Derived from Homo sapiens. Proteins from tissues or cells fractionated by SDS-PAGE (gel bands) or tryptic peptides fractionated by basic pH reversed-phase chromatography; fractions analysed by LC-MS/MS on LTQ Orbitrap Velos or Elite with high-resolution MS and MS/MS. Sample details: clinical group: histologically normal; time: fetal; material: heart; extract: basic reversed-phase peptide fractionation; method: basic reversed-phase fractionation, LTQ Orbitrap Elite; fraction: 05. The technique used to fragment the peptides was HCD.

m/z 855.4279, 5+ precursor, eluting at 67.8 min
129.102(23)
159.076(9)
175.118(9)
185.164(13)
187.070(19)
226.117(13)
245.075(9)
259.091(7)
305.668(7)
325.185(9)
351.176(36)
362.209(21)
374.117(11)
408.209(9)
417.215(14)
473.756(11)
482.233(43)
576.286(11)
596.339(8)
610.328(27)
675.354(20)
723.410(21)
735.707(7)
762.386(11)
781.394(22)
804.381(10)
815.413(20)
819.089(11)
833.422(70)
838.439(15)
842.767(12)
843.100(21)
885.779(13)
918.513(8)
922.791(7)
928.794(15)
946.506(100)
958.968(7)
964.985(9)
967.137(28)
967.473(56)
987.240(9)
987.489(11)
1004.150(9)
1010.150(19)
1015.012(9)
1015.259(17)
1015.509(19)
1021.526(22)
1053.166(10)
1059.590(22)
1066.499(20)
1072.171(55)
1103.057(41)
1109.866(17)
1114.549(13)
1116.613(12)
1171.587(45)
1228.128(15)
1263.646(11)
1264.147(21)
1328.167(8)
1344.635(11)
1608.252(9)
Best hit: VNHPQVSALLGEEDEEALHYLTRVEVTEFEDIKSGYR
Posterior probability: 0.99
Formula: C188H290N50O64
Calculated monoisotopic mass: 4272.0975 Da
Mass error: +1.3 ppm
Share of listed intensity explained: 87%
Species: Homo sapiens
Measured neutral mass: 4272.103 Da
Residues whose order the peaks leave open: V1-H3, P4-Q5, T22-V26, T27-E28, S34-Y36
Annotation:
129.102(23) (?)
159.076(9) (internal SA)
175.118(9) (y1)
185.164(13) (?)
187.070(19) (internal GE)
226.117(13) (internal PQ)
245.075(9) (internal ED)
259.091(7) (internal EE)
305.668(7) (y5++)
325.185(9) (internal PQV)
351.176(36) (b3)
362.209(21) (y6++)
374.117(11) (internal EED)
408.209(9) (b8-H2O++)
417.215(14) (b8++)
473.756(11) (b9++)
482.233(43) (y4)
576.286(11) (b5)
596.339(8) (internal PQVSAL)
610.328(27) (y5)
675.354(20) (b6)
723.410(21) (y6)
735.707(7) (y18+++)
762.386(11) (b7)
781.394(22) (y19+++)
804.381(10) (?)
815.413(20) (b8-H2O)
819.089(11) (y20+++)
833.422(70) (b8)
838.439(15) (y7)
842.767(12) (y21+++)
843.100(21) (y21+++ isotope)
885.779(13) (y22+++)
918.513(8) (a9)
922.791(7) (?)
928.794(15) (y23+++)
946.506(100) (b9)
958.968(7) (?)
964.985(9) (y16++)
967.137(28) (y24+++)
967.473(56) (y8)
987.240(9) (?)
987.489(11) (?)
1004.150(9) (?)
1010.150(19) (y25+++)
1015.012(9) (?)
1015.259(17) (?)
1015.509(19) (?)
1021.526(22) (y17++)
1053.166(10) (y26+++)
1059.590(22) (b10)
1066.499(20) (?)
1072.171(55) (y27+++)
1103.057(41) (y18++)
1109.866(17) (y28+++)
1114.549(13) (y9)
1116.613(12) (b11)
1171.587(45) (y19++)
1228.128(15) (y20++)
1263.646(11) (y21++)
1264.147(21) (y21++ isotope)
1328.167(8) (y22++)
1344.635(11) (y11)
1608.252(9) (?)